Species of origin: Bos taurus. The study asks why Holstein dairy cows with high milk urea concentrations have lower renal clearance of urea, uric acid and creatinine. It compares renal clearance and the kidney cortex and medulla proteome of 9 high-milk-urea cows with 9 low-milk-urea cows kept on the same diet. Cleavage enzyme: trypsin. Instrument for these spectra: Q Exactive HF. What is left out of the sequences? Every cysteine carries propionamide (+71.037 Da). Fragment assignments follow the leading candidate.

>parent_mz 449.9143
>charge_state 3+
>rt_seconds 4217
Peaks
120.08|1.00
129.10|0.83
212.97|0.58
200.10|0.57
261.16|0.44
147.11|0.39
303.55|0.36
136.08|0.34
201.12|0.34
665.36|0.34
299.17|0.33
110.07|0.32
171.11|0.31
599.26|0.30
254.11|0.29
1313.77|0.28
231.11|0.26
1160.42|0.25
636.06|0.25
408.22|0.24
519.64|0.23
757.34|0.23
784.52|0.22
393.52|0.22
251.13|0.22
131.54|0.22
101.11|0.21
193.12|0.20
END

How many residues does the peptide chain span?
13 amino acid residues.

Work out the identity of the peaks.
y1 +K 147.11, y2 +N 261.16, y3 +F 408.22, y6 +GSL 665.36, b2 +AQ 200.10, b3 +V 299.17, y1-H2O 129.10, immonium K 101.11, immonium F 120.08

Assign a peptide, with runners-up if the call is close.
AQVPSSLGSLFNK
Probability: 99%
Other contenders: nothing close

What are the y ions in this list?
y1, y2, y3 and y6.

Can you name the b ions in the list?
b2 and b3.